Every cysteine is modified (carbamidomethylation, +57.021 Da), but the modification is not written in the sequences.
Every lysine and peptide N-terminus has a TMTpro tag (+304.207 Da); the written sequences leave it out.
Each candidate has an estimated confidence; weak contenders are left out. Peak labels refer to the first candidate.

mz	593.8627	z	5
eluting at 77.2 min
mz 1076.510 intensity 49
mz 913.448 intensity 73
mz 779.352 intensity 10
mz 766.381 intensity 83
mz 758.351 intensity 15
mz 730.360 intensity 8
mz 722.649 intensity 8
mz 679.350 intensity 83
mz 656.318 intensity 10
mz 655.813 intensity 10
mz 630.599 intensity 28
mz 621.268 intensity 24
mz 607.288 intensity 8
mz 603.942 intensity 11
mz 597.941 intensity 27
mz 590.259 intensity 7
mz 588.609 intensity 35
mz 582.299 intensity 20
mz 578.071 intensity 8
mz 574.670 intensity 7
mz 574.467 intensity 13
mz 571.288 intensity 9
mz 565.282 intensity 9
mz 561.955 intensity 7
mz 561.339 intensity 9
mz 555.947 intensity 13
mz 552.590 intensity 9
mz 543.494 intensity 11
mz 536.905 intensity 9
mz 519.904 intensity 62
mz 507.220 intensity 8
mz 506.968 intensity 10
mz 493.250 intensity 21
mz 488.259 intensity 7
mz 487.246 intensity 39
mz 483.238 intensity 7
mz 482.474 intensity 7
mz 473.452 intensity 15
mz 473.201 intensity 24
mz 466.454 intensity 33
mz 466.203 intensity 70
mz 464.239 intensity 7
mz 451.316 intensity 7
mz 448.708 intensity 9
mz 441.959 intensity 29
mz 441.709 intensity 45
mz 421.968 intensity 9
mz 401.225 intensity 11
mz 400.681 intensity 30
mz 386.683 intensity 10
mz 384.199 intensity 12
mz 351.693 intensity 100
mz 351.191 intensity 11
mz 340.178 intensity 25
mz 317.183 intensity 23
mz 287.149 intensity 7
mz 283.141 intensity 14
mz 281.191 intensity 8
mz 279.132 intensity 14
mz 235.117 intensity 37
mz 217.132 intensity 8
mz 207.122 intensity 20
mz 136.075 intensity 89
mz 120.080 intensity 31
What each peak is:
| m/z | ion |
|---|---|
| 279.132 | y2 +PY |
| 582.299 | y4 +FR |
| 679.350 | y5 +P |
| 340.178 | y5^2+ |
| 766.381 | y6 +S |
| 913.448 | y7 +F |
| 1076.510 | y8 +Y |
| 607.288 | y9^2+ +H |
| 655.813 | y10^2+ +P |
| 722.649 | y17^3+ |
| 317.183 | b3^2+ +GRD |
| 400.681 | b4^2+ +S[Phospho] |
| 630.599 | b13^3+ |
| 283.141 | y4-NH3^2+ |
| 351.693 | b4-H3PO4^2+ |
| 779.352 | b11-H3PO4^2+ |
| 590.259 | precursor-H2O^5+ |
| 207.122 | internal PH-CO |
| 235.117 | internal PH |
| 401.225 | internal PFR |
| 488.259 | internal SPFR |
| 120.080 | imm(F) |
| 136.075 | imm(Y) |
| 656.318 | y10^2+ isotope |
Plausible peptides:
1) GRDS[Phospho]PYQSRGS[Phospho]PHYFSPFRPY	0.65
2) GRDS[Phospho]PYQS[Phospho]RGSPHYFSPFRPY	0.25
3) GRDS[Phospho]PY[Phospho]QSRGSPHYFSPFRPY	0.05
The site of the modification is ambiguous.
Neutral mass: 2964.277 Da

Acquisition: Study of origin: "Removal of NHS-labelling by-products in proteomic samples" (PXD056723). The study covers Homo sapiens and Bos taurus. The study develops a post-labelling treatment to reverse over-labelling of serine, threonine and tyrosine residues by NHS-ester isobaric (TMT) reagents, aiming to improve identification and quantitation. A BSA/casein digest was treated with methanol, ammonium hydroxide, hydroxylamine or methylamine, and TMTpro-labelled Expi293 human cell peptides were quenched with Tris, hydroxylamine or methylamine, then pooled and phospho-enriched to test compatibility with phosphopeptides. Recorded for this sample: strain: Expi293; material: cell line tryptic peptides; treatment: pooled quench conditions; extract: phosphopeptide enriched (Zr IMAC); pooled channels: Tris, hydroxylamine, methylamine quench. Digest: trypsin. Measured on Orbitrap Ascend (HCD).